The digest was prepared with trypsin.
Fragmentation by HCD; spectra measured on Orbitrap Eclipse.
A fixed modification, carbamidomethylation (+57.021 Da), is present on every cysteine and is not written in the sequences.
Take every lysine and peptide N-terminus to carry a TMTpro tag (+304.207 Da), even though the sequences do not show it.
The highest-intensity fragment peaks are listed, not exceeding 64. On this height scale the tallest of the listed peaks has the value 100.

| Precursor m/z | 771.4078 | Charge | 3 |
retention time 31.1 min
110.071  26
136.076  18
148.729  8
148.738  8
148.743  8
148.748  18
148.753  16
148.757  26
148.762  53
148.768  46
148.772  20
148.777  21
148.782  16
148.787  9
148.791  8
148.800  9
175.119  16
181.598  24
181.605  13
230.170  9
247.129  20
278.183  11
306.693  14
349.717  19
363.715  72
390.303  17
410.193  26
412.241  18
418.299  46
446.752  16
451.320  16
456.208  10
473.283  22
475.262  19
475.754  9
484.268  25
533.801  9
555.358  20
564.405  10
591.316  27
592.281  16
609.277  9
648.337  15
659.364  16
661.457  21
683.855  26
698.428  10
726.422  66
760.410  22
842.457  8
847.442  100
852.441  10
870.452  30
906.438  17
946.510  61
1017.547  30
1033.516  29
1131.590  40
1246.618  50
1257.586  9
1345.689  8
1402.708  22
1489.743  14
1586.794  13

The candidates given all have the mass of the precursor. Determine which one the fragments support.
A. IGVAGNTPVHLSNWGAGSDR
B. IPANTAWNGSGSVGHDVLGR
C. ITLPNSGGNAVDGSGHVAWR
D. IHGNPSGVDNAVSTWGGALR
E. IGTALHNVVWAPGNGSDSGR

Select D (IHGNPSGVDNAVSTWGGALR). Count of matched b and y ions: 2 for A, 2 for B, 2 for C, 25 for D and 2 for E.

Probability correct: 0.99
Peak assignments: y1 +R = 175.119, y5 = 473.283, y6 +W = 659.364, y7 +T = 760.410, y8 +S = 847.442, y9 +V = 946.510, y10 +A = 1017.547, y11 +N = 1131.590, y12 +D = 1246.618, y13 +V = 1345.689, y14 +G = 1402.708, y15 +S = 1489.743, y16 +P = 1586.794, b1 +I = 418.299, b2 +H = 555.358, b2^2 = 278.183, b3^2 +G = 306.693, b4 +N = 726.422, b4^2 = 363.715, b5^2 +P = 412.241, b7^2 +SG = 484.268, b8^2 +V = 533.801, b9^2 +D = 591.316, b10^2 +N = 648.337, b11^2 +A = 683.855, b6-H2O^2 = 446.752, b7-H2O^2 = 475.262, b7-NH3^2 = 475.754, a1 = 390.303, a4 = 698.428, internal-PSGVD = 456.208, Imm-H = 110.071